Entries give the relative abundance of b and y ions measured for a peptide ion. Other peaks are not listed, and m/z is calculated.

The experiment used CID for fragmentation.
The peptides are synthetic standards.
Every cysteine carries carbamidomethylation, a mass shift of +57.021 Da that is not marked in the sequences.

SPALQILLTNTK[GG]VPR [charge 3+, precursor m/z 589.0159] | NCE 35
175.119	75	y_1
185.092	189	b_2
186.124	19	y_3^2+
256.129	358	b_3
272.172	999	y_2
307.193	75	y_4^2+
357.716	358	y_5^2+
369.213	340	b_4
371.240	848	y_3
414.738	302	y_6^2+
465.262	528	y_7^2+
497.272	340	b_5
521.804	566	y_8^2+
578.346	302	y_9^2+
610.356	490	b_6
613.378	735	y_4
634.888	585	y_10^2+
697.904	94	b_12^2+
698.917	471	y_11^2+
714.426	509	y_5
723.440	792	b_7
747.438	189	b_13^2+
755.459	245	y_12^2+
790.978	792	y_13^2+
795.964	113	b_14^2+
828.469	434	y_6
836.524	660	b_8
839.504	57	y_14^2+
929.516	283	y_7
937.572	151	b_9
1042.600	132	y_8
1051.615	75	b_10
1152.662	57	b_11
1155.684	38	y_9

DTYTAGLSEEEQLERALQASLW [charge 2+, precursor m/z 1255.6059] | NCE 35
476.250	138	y_4
552.230	61	b_5
604.309	200	y_5
609.251	46	b_6
717.393	123	y_6
722.336	31	b_7
786.904	31	y_13^2+
788.430	31	y_7
851.426	46	y_14^2+
861.894	46	b_15^2+
894.942	61	y_15^2+
897.413	138	b_16^2+
938.410	77	b_9
944.531	400	y_8
953.955	430	b_17^2+
979.995	31	y_17^2+
1015.513	61	y_18^2+
1053.503	738	b_19^2+
1066.037	77	y_19^2+
1067.453	46	b_10
1073.574	169	y_9
1097.019	661	b_20^2+
1153.561	999	b_21^2+
1186.658	277	y_10
1198.092	108	y_21^2+
1314.716	46	y_11
1324.554	138	b_12
1437.638	15	b_13
1443.759	77	y_12
1566.681	138	b_14
1701.844	92	y_14
1722.782	215	b_15
1788.876	92	y_15
1793.819	184	b_16
1901.960	77	y_16
1906.903	722	b_17
1958.982	31	y_17

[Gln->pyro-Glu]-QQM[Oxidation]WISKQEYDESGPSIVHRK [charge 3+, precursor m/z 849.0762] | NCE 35
240.098	10	b_2
270.174	20	y_4^2+
303.214	40	y_2
326.716	20	y_5^2+
370.232	30	y_6^2+
387.133	310	b_3
418.759	90	y_7^2+
440.273	140	y_3
447.269	100	y_8^2+
490.785	180	y_9^2+
515.245	20	b_8^2+
539.341	230	y_4
555.307	180	y_10^2+
573.213	220	b_4
579.766	30	b_9^2+
612.820	50	y_11^2+
652.425	80	y_5
661.298	30	b_10^2+
686.297	160	b_5
694.352	150	y_12^2+
718.811	20	b_11^2+
739.457	90	y_6
758.873	60	y_13^2+
773.329	60	b_6
783.332	40	b_12^2+
822.902	160	y_14^2+
836.510	240	y_7
855.359	10	b_14^2+
886.950	170	y_15^2+
893.532	190	y_8
901.424	20	b_7
903.886	10	b_15^2+
930.466	999	y_16^2+
947.402	20	b_16^2+
980.564	190	y_9
987.008	450	y_17^2+
1003.944	10	b_17^2+
1029.482	40	b_8
1053.478	20	b_18^2+
1080.048	250	y_18^2+
1109.606	100	y_10
1122.007	90	b_19^2+
1153.565	20	y_19^2+
1158.525	100	b_9
1200.058	70	b_20^2+
1224.633	70	y_11
1321.588	70	b_10
1387.696	20	y_12
1436.615	110	b_11
1516.739	10	y_13
1565.658	20	b_12
1652.690	10	b_13
1709.711	20	b_14

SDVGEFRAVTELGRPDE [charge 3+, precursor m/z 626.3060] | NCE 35
203.066	30	b_2
263.087	10	y_2
302.135	50	b_3
343.677	30	y_6^2+
359.156	20	b_4
360.140	140	y_3
396.188	10	b_7^2+
408.198	30	y_7^2+
431.706	30	b_8^2+
458.722	190	y_8^2+
481.241	320	b_9^2+
488.199	80	b_5
508.256	40	y_9^2+
516.241	90	y_4
531.764	150	b_10^2+
543.775	150	y_10^2+
573.263	999	y_5
596.286	490	b_11^2+
635.267	20	b_6
652.828	559	b_12^2+
681.338	100	b_13^2+
686.347	250	y_6
695.360	120	y_12^2+
759.881	709	y_13^2+
788.392	390	y_14^2+
791.368	40	b_7
807.915	170	b_15^2+
815.389	150	y_7
837.926	360	y_15^2+
862.405	90	b_8
865.429	380	b_16^2+
895.439	30	y_16^2+
916.437	280	y_8
961.474	220	b_9
1015.505	20	y_9
1062.521	30	b_10
1086.543	20	y_10
1191.564	30	b_11

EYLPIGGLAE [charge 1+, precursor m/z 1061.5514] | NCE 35
446.225	20	y_5
503.250	20	b_4
616.334	60	b_5
656.361	999	y_7
673.356	60	b_6
730.377	80	b_7
769.445	230	y_8
843.461	390	b_8
914.498	460	b_9

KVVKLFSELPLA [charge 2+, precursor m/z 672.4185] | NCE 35
203.139	10	y_2
228.171	20	b_2
300.192	400	y_3
327.239	30	b_3
413.276	90	y_4
455.334	40	b_4
522.826	30	b_9^2+
542.318	10	y_5
568.418	80	b_5
571.353	250	b_10^2+
627.895	579	b_11^2+
629.350	60	y_6
715.487	130	b_6
776.419	50	y_7
802.519	30	b_7
889.503	30	y_8
931.561	150	b_8
1017.598	40	y_9
1044.645	999	b_9
1116.666	50	y_10
1215.735	50	y_11